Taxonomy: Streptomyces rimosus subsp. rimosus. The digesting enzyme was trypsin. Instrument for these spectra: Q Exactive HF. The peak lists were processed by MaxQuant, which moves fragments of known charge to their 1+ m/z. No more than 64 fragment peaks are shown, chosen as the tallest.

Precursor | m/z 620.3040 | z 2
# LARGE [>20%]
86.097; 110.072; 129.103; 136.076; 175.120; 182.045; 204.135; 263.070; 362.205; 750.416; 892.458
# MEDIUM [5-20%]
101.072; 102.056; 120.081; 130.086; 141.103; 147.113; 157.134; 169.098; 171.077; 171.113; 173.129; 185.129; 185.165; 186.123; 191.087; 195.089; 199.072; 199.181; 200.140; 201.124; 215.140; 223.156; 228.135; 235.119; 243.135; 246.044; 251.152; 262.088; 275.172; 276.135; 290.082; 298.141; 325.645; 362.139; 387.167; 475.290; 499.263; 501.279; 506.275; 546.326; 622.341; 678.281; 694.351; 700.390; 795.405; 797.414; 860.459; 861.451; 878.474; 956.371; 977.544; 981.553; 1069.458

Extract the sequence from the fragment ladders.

The precursor has m/z 620.3040 and charge 2+, which gives a neutral mass of 1238.593 Da.

Reading the y ions from the C-terminus, with water plus a proton (19.018) as the start:
y1 147.113: +128.095 = K
y2 204.135: +57.022 = G
y3 275.172: +71.037 = A
y4 362.205: +87.033 = S
y5 475.290: +113.085 = L/I
y6 546.326: +71.036 = A
y8 750.416: +204.090 = a gap that may be F + G (this step gives no order)
y9 878.474: +128.058 = Q
y10 977.544: +99.070 = V
Last y ion to whole peptide (MH+): 262.06 = a gap that may be D + M(+15.99) (this step gives no order)

b series, read from the N-terminus, starting from a proton (1.007):
b2 263.070: +262.063 = a gap that may be D + M(+15.99), or M + M (this step gives no order)
b3 362.139: +99.069 = V

So far the sequence reads <262.063>VQ<204.090>ALSAGK, with masses in place of the unread parts. L = Leu or Ile.

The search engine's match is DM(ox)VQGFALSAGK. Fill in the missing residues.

262.063 = DM(ox) (calculated 262.062)
204.090 = GF (calculated 204.090)
Calculated mass 1238.597 Da; observed 1238.593 Da.

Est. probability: 99%
Marked peaks: 147.11: y1, 204.14: y2, 275.17: y3, 362.21: y4, 475.29: y5, 546.33: y6, 750.42: y8, 878.47: y9, 977.54: y10, 263.07: b2, 362.14: b3, 129.10: y1-H2O, 130.09: y1-NH3, 186.12: y2-H2O, 860.46: y9-H2O, 861.45: y9-NH3, 199.07: b2-CH4SO, 298.14: b3-CH4SO, 276.14: internal GFA, 86.10: immonium L/I, 101.07: immonium Q, 120.08: immonium F